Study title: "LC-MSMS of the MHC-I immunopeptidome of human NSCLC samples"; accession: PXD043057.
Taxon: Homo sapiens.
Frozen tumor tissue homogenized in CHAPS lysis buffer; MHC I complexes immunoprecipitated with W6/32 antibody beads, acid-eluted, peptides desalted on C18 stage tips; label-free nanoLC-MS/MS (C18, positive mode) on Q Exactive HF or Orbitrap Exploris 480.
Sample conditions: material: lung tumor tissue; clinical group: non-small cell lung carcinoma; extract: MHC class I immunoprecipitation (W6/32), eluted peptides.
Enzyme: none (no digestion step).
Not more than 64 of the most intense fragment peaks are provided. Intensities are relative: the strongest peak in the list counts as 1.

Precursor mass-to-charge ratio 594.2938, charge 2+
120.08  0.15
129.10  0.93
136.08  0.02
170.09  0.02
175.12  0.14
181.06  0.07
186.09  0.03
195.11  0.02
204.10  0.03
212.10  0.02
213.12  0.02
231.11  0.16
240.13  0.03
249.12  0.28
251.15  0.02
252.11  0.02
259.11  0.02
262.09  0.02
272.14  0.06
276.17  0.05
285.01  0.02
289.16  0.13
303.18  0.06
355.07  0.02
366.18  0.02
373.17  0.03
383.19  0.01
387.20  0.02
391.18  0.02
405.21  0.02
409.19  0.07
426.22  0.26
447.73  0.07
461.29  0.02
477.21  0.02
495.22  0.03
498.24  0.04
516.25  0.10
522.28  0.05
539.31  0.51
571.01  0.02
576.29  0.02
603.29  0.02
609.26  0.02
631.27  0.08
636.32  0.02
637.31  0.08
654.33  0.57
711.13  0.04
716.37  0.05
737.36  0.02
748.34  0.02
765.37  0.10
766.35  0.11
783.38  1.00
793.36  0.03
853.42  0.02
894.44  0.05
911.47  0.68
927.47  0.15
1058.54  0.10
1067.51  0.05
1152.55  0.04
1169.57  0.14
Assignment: EFKEDIHNR, 0.99
Modifications: none; Molecular formula: C51H78N16O17; Error: -0.0 ppm; Cleavages seen: 8 of 8; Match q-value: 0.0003; Precursor neutral mass: 1186.573 Da
What each peak is: immonium F at 120.08 | y1 at 175.12 | a2 at 249.12 | int IH at 251.15 | int HN at 252.11 | b2-H2O at 259.11 | y2-NH3 at 272.14 | int FK at 276.17 | y2 at 289.16 | b6-NH3^2+ at 373.17 | y6-H2O^2+ at 383.19 | b3-H2O at 387.20 | b3 at 405.21 | y3-NH3 at 409.19 | y3 at 426.22 | y7-NH3^2+ at 447.73 | int EDIH at 495.22 | b8-H2O^2+ at 498.24 | b4-H2O at 516.25 | y4-NH3 at 522.28 | y4 at 539.31 | b5-H2O at 631.27 | y5-H2O at 636.32 | y5-NH3 at 637.31 | y5 at 654.33 | y6-H2O at 765.37 | y6-NH3 at 766.35 | y6 at 783.38 | y7-NH3 at 894.44 | y7 at 911.47 | y8 at 1058.54